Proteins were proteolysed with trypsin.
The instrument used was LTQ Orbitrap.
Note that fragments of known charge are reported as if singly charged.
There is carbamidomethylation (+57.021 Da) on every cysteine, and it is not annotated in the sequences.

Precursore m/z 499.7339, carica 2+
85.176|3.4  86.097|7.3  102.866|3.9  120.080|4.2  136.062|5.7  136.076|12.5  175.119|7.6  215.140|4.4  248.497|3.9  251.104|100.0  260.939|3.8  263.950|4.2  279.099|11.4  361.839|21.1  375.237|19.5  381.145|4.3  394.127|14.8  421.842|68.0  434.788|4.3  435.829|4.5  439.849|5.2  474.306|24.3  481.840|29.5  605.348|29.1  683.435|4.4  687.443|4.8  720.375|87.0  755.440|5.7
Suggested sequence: DYDMVSLR
Estimated confidence: almost certain
Modified residues: none | Chemical formula: C42H67N11O15S | Mass error: -0.6 ppm | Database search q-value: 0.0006 | Protein match: Oligopeptide/dipeptide ABC transporter, periplasmic peptide-binding protein, putative (TDE_0985, Q73P15) | Protein positions: 497-504 | Taxon: Treponema denticola | Measured neutral mass: 997.453 Da
Interpreted peaks: 175.119 y1, 375.237 y3, 474.306 y4, 605.348 y5, 720.375 y6, 279.099 b2, 394.127 b3, 251.104 a2, 86.097 imm(L/I), 136.076 imm(Y)